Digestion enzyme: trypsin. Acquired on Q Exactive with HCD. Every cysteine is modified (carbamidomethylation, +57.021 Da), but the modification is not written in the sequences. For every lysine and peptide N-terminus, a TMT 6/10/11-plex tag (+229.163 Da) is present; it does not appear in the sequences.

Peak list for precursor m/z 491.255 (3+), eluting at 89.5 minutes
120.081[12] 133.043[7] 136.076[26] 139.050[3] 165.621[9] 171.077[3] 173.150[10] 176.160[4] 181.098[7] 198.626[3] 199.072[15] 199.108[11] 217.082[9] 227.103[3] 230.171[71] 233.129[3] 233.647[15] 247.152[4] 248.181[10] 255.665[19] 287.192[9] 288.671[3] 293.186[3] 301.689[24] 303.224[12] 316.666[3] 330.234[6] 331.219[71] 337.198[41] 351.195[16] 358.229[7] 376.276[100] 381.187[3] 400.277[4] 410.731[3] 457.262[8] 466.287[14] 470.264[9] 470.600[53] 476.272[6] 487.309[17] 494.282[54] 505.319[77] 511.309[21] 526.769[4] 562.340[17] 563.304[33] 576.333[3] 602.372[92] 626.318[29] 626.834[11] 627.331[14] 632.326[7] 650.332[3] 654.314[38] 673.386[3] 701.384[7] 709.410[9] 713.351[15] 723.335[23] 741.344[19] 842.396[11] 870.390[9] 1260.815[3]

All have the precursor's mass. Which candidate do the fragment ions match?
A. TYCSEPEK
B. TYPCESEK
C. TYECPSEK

Candidate A: TYCSEPEK.

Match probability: 99%
Fragment annotation: 376.276: y1; 505.319: y2; 602.372: y3; 301.689: y3^2; 381.187: y7^3; 331.219: b1; 494.282: b2; 654.314: b3; 741.344: b4; 870.390: b5; 487.309: y2-H2O; 476.272: b2-H2O; 723.335: b4-H2O; 303.224: a1; 466.287: a2; 626.318: a3; 713.351: a4; 842.396: a5; 199.072: int(SE-H2O); 199.108: int(EP-CO); 217.082: int(SE); 227.103: int(EP); 133.043: immonium C(cam); 136.076: immonium Y; 230.171: tag ion